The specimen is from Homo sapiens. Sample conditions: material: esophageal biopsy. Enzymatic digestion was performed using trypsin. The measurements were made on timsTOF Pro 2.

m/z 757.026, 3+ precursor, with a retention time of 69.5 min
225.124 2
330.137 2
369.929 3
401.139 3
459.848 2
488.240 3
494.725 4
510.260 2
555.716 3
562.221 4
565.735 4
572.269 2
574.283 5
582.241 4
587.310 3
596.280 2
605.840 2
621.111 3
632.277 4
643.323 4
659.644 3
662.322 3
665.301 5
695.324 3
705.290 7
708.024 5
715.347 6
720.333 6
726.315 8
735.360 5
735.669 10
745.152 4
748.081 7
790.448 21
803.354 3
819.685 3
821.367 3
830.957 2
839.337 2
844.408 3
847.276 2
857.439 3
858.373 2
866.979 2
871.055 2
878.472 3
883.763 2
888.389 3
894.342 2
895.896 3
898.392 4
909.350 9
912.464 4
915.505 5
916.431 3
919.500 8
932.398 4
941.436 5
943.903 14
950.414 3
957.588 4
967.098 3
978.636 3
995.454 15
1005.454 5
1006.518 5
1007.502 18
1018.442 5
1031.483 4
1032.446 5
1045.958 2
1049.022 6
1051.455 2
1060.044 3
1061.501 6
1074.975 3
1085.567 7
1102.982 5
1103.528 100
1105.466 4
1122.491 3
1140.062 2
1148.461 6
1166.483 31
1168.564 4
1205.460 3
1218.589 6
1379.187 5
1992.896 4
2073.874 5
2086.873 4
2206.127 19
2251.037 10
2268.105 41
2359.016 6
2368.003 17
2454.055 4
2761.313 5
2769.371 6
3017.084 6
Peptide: EKPSYDTETDPSEGLM[+15.9949]NVLK (90%)
Modifications: oxidation on M16
Chemical formula: C96H153N23O38S
Cleavages seen: 9 of 19
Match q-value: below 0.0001
Source protein: Calcyclin-binding protein (CACYBP, Q9HB71)
Organism: Homo sapiens
Neutral mass: 2268.056 Da
Interpreted peaks:
632.277,b11^2
720.333,b6
790.448,y7
803.354,b7-H2O
821.367,b7
919.500,y8
932.398,b8-H2O
950.414,b8
1005.454,b18^2
1006.518,y9
1051.455,b9
1061.501,y19-H2O^2
1085.567,y10-H2O
1148.461,b10-H2O
1166.483,b10
1218.589,y11